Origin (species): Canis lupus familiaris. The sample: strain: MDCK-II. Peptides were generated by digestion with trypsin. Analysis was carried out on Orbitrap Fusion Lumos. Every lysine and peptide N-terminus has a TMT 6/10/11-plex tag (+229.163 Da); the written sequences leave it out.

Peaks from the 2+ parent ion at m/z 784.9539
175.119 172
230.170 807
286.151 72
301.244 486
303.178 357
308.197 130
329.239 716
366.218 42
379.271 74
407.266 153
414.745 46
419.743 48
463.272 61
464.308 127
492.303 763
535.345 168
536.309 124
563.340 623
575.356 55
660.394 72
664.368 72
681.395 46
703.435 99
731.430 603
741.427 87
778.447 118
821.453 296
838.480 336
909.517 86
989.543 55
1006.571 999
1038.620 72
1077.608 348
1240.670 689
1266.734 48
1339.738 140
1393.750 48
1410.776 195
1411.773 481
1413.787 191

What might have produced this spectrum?
1) VYAPAPPLVEQR (99%)

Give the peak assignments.
1006.571 y9; 230.170 cleaved tag; 492.303 b2; 329.239 b1; 1240.670 y11; 563.340 b3; 731.430 b5; 301.244 a1; 303.178 y2; 1077.608 y10; 838.480 y7; 821.453 y7-NH3; 175.119 y1; 535.345 a3; 407.266 internal PPLV; 308.197 internal PPL; 464.308 a2; 536.309 internal PPLVE; 703.435 a5; 741.427 y6; 909.517 y8; 660.394 b4; 286.151 y2-NH3; 664.368 internal PPLVEQ; 1038.620 b8; 575.356 internal PAPPLV; 989.543 y9-NH3; 1266.734 b10; 419.743 y7^2